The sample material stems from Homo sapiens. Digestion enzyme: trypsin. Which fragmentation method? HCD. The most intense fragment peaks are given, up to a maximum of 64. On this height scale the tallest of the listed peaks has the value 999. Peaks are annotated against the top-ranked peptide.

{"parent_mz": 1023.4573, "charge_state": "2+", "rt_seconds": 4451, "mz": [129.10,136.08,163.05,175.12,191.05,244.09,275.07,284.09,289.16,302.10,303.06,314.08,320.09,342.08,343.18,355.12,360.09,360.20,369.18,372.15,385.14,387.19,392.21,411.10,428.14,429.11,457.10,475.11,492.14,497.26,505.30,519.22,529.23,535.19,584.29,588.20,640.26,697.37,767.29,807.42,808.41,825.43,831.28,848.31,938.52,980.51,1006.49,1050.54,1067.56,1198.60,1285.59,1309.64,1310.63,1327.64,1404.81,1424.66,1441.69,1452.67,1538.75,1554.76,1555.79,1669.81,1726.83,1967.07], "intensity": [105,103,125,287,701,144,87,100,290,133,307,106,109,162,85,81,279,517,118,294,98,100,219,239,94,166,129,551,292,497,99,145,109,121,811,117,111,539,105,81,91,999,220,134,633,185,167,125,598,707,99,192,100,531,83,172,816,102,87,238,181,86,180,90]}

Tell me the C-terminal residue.
Arginine (R)

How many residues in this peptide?
Length: 17 residues.

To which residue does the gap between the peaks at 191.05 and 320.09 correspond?
The residue matching the gap of 129.04 is glutamate (E), residue mass 129.04.

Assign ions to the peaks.
825.43	y7
1441.69	y12
584.29	y5
1198.60	y10
191.05	b1
938.52	y8
1067.56	y9
697.37	y6
1327.64	y11
360.20	y3
497.26	y4
492.14	b4
289.16	y2
175.12	y1
1554.76	y13
831.28	b7-NH3
1309.64	y11-H2O
1726.83	y15
1424.66	y12-NH3
244.09	int(NE)
848.31	b7
302.10	int(EGD)
163.05	a1
1050.54	y9-NH3
320.09	b2
1310.63	y11-NH3
284.09	int(EGD-H2O)
428.14	b4-CH4SO
808.41	y7-NH3
343.18	y3-NH3
807.42	y7-H2O

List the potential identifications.
(carb)-M(ox)EGDLNEMEIQLSHANR (confidence 99%)

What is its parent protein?
Myosin-6 (MYH6, P13533), residues 1620 to 1636; it is shared, with other genes numbering 1.